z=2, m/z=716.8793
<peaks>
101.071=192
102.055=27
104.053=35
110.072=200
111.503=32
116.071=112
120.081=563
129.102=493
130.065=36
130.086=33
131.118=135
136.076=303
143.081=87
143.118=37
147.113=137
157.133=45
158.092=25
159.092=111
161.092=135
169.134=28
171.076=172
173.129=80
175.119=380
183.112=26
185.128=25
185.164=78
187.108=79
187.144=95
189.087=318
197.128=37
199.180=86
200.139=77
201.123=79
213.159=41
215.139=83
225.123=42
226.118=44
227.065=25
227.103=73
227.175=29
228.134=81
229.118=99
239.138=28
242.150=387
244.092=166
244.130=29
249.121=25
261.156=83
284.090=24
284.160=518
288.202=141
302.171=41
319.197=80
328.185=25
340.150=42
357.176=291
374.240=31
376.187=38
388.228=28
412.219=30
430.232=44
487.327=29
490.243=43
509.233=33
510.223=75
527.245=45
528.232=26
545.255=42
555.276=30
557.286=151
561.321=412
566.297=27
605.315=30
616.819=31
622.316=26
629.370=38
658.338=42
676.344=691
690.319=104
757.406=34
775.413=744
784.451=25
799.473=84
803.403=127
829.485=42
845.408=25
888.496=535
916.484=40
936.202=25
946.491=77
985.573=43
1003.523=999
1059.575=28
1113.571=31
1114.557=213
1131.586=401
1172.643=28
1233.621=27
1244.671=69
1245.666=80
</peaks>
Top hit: no peptide assigned

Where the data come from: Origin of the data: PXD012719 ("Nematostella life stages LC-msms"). Species of origin: Nematostella vectensis. The digesting enzyme was trypsin. Mass spectrometer: Q Exactive. Fragmentation method: HCD.